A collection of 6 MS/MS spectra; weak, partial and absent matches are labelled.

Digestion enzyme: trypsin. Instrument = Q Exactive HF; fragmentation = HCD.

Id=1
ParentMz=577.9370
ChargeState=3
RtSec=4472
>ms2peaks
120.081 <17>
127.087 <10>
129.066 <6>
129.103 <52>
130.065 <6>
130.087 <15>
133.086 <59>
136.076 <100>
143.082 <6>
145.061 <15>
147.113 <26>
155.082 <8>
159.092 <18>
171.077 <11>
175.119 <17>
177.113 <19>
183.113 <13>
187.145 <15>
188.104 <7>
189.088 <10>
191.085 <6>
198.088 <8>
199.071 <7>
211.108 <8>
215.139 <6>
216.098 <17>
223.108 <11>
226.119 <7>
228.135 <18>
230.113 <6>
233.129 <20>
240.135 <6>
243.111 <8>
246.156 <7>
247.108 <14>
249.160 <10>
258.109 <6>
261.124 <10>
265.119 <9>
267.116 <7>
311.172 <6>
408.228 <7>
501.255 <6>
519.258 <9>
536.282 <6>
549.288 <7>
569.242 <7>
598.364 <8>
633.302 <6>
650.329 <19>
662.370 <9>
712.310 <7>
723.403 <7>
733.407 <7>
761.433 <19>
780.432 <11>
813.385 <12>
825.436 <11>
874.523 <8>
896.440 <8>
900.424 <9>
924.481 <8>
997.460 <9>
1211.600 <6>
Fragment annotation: 147.113 (y1); 408.228 (y3); 536.282 (y4); 650.329 (y5); 813.385 (y6); 900.424 (y7); 228.135 (b2); 129.103 (y1-H2O); 130.087 (y1-NH3); 519.258 (y4-NH3); 633.302 (y5-NH3); 211.108 (b2-NH3); 230.113 (internal GAT); 120.081 (immonium F); 136.076 (immonium Y)
Putative peptide: INPYN(deam)GATSYNQNFK
Confidence in the match: probable, 90%
Modifications: deamidation on N5
Calculated monoisotopic mass: 1730.7900 Da

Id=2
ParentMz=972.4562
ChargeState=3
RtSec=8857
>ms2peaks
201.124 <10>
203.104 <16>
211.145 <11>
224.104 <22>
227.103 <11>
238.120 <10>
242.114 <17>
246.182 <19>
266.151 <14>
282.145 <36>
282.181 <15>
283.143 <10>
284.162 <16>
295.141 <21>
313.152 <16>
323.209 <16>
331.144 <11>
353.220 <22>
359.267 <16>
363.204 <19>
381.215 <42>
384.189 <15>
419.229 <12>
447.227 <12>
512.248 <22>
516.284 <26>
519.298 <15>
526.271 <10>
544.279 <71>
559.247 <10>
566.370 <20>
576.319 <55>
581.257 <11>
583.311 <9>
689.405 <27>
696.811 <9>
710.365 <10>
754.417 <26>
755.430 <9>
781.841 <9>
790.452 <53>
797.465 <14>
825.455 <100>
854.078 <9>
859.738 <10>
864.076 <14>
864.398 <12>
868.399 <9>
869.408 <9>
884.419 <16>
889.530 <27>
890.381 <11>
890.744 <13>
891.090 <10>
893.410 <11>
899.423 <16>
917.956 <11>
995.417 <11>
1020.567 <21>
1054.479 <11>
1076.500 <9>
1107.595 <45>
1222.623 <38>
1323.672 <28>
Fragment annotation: 246.182 (y2); 359.267 (y3); 519.298 (y4); 576.319 (y5); 689.405 (y6); 790.452 (y7); 203.104 (b2); 583.311 (b6); 710.365 (y14-H3PO4²⁺); 1076.500 (y21-H2O²⁺); 282.145 (b3-H2O); 266.151 (internal PSV-H2O); 282.181 (internal PLA); 284.162 (internal PSV); 331.144 (internal LGC(cam)); 381.215 (internal PPSV); 447.227 (internal PSVY); 544.279 (internal PPSVY)
Putative peptide: TTPPSVYPLAPGC(cam)GDTTGS(ph)SVTLGC(cam)LVK
Confidence in the match: unlikely, 30%
Also possible: TTPPSVYPLAPGC(cam)GDT(ph)TGSSVTLGC(cam)LVK (unlikely, 20%); TTPPSVYPLAPGC(cam)GDTT(ph)GSSVTLGC(cam)LVK (unlikely, 20%); TTPPSVYPLAPGC(cam)GDTTGSS(ph)VTLGC(cam)LVK (unlikely, 10%)

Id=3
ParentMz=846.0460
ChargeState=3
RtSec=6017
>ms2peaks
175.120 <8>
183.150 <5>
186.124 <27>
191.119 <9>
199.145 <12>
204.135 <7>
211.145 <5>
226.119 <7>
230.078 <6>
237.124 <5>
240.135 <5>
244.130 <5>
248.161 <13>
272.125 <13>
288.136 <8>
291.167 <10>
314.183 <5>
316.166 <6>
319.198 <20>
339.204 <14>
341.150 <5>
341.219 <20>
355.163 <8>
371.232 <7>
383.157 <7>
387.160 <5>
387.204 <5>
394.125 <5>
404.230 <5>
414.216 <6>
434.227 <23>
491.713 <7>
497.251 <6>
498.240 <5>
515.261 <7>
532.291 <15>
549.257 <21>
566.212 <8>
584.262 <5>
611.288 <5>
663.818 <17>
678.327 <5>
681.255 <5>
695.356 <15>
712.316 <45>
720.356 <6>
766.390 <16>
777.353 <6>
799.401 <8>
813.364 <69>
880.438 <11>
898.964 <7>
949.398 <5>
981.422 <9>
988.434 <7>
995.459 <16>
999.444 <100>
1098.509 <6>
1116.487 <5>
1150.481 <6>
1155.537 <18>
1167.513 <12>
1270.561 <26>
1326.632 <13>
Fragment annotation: 248.161 (y2); 319.198 (y3); 434.227 (y4); 549.257 (y5); 712.316 (y6); 813.364 (y7); 999.444 (y8); 1098.509 (y9); 1155.537 (y10); 1270.561 (y11); 1167.513 (b10); 584.262 (b10²⁺); 491.713 (y8-NH3²⁺); 387.204 (b3-H2O); 515.261 (b4-H2O); 678.327 (b5-H2O); 1150.481 (b10-NH3); 191.119 (a2); 230.078 (internal ND); 272.125 (internal GVD); 288.136 (internal WT); 394.125 (internal YDD)
Putative peptide: AFK(cm)QYANDNGVDGVWTYDDATK
Confidence in the match: likely, 70%

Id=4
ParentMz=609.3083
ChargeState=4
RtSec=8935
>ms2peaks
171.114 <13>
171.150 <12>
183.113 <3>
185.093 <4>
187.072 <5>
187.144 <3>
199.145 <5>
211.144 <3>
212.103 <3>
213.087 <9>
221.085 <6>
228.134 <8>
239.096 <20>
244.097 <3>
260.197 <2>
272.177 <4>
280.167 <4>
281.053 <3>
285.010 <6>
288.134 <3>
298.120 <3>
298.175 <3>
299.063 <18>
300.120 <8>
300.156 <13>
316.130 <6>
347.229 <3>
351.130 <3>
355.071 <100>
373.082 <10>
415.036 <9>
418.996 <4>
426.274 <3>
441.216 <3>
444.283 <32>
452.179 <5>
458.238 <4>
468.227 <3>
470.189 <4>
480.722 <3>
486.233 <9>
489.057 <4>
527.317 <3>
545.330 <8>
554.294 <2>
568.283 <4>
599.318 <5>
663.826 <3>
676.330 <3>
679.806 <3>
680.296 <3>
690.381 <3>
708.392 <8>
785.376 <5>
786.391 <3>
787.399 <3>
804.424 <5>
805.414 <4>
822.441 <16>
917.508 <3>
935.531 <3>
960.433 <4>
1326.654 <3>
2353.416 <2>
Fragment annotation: 260.197 (y2); 347.229 (y3); 444.283 (y4); 545.330 (y5); 708.392 (y6); 822.441 (y7); 935.531 (y8); 171.114 (b2); 300.156 (b3); 486.233 (b4); 599.318 (b5); 785.376 (b7); 426.274 (y4-H2O); 527.317 (y5-H2O); 690.381 (y6-H2O); 804.424 (y7-H2O); 805.414 (y7-NH3); 917.508 (y8-H2O); 468.227 (b4-H2O); 458.238 (a4); 280.167 (internal PSL-H2O); 298.175 (internal PSL)
Putative peptide: GLEWIGEIDPNSSTINYTPSLK
Confidence in the match: possible, 45%
Also possible: GLEWIGEINPDSSTINYTPSLK (possible, 40%)

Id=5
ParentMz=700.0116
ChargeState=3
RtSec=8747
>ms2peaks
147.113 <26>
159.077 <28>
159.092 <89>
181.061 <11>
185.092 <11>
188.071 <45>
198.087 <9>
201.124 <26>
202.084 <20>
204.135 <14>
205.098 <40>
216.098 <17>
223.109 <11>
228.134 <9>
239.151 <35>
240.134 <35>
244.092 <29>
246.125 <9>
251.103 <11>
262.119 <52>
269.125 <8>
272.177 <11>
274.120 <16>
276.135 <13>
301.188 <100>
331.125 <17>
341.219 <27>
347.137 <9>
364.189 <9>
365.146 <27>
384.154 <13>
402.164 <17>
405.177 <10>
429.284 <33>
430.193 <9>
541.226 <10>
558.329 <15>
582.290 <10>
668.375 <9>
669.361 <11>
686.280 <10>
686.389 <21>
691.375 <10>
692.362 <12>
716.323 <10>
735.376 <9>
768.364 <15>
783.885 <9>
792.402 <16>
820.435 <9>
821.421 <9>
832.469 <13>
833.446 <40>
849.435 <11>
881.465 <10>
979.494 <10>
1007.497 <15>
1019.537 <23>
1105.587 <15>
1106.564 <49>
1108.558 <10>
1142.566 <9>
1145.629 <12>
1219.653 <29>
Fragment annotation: 147.113 (y1); 204.135 (y2); 301.188 (y3); 429.284 (y4); 558.329 (y5); 686.389 (y6); 833.446 (y7); 1019.537 (y8); 1106.564 (y9); 1219.653 (y10); 735.376 (y12²⁺); 792.402 (y13²⁺); 159.077 (b2); 402.164 (b4); 716.323 (b7); 669.361 (y6-NH3); 783.885 (y13-NH3²⁺); 269.125 (b3-H2O); 384.154 (b4-H2O); 198.087 (internal SQ-H2O); 201.124 (internal LS); 202.084 (internal NS); 216.098 (internal SQ); 223.109 (internal SY-CO); 228.134 (internal IN); 244.092 (internal QD); 246.125 (internal SW-CO); 251.103 (internal SY); 274.120 (internal SW); 276.135 (internal FQ); 331.125 (internal SQD); 347.137 (internal NSY-H2O); 364.189 (internal SYL); 365.146 (internal NSY); 405.177 (internal FQQ(deam)); 430.193 (internal DINS); 159.092 (immonium W)
Putative peptide: ASQDINSYLSWFQQ(deam)KPGK
Confidence in the match: confident, 98%
Modifications: deamidation on Q14
Calculated monoisotopic mass: 2097.0167 Da

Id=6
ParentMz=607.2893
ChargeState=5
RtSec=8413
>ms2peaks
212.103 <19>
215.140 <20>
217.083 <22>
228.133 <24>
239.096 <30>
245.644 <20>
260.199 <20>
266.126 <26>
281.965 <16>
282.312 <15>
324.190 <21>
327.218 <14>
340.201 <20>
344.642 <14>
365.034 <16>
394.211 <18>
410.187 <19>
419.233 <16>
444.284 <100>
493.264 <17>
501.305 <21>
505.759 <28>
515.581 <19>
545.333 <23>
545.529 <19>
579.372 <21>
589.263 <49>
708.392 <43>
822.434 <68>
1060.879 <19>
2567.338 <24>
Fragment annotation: 260.199 (y2); 444.284 (y4); 545.333 (y5); 708.392 (y6); 822.434 (y7)
Putative peptide: HFP(ox)GNKLEWMGYIGYDGNNNYTPSLK at M+1
Confidence in the match: possible, 45%
Also possible: HFPGNKLEWM(ox)GYIGYDGNNNYTPSLK at M+1 (unlikely, 15%)